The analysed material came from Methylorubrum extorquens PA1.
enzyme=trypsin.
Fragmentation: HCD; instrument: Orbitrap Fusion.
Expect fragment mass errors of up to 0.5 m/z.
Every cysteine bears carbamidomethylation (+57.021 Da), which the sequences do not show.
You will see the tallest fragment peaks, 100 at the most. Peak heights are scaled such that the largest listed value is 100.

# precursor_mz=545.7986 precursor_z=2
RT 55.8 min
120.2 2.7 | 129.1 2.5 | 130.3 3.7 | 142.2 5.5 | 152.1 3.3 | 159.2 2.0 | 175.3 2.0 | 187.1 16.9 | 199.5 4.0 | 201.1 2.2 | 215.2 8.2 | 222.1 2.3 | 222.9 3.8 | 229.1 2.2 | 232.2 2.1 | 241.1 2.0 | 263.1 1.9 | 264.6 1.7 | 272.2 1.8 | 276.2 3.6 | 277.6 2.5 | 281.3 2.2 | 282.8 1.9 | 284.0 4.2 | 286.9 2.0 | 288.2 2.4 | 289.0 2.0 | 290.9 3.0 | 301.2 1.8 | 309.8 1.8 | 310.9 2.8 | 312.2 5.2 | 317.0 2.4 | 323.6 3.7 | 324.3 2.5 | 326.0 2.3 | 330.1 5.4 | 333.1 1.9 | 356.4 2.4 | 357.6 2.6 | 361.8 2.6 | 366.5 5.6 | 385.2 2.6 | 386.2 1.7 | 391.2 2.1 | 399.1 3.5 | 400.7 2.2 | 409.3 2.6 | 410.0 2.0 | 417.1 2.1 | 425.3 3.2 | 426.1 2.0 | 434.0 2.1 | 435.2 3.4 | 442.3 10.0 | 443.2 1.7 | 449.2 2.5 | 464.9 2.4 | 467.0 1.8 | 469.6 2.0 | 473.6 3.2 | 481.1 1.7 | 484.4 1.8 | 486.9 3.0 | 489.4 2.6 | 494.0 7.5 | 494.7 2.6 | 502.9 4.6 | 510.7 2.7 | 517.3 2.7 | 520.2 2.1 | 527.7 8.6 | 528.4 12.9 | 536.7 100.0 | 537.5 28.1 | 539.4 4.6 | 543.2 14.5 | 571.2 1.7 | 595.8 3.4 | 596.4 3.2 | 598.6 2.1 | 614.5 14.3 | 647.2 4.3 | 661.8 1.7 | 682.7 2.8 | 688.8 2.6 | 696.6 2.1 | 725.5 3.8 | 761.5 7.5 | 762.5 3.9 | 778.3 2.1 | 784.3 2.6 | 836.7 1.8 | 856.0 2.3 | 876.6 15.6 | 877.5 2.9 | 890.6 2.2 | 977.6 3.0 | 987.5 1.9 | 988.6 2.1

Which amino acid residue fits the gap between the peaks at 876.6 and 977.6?
The observed gap, 101.0, agrees with the residue mass of threonine (T), 101.0.

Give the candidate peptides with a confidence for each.
1. LTDFATPLGR (very strong, 99%)

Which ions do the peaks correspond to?
120.2  Imm-F
187.1  a2+
215.2  b2+
232.2  y2+
312.2  b3-H2O+
330.1  b3+
425.3  y4-NH3+
442.3  y4+
443.2  y4+ isotope
449.2  a4+
536.7  precursor-H2O++
543.2  y5+
596.4  y6-H2O+
614.5  y6+
761.5  y7+
762.5  y7+ isotope
876.6  y8+
877.5  y8+ isotope
977.6  y9+